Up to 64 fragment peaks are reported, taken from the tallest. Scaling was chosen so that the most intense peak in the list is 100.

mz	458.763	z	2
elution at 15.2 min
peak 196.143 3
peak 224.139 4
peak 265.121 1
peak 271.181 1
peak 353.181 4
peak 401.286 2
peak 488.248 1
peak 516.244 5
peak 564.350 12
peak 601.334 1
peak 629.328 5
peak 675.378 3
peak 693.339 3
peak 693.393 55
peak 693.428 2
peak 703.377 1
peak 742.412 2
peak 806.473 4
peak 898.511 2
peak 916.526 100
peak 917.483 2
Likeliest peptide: unassigned
Observed mass: 915.511 Da

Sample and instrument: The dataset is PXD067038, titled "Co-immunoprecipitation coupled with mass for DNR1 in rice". This one is from Oryza sativa. The study seeks protein interactors of DNR1, a rice factor regulating nitrogen use efficiency. DNR1-Flag was immunoprecipitated from transgenic rice lines and co-purified proteins were identified by mass spectrometry. Sample conditions: strain: Zhonghua 11; genotype: pAct::DNR1-Flag transgenic; treatment: anti-Flag co-immunoprecipitation of DNR1-Flag; extract: anti-Flag immunoprecipitate, gel band. Enzyme used for proteolysis: trypsin. Instrument: autoflex (fragmentation by CID).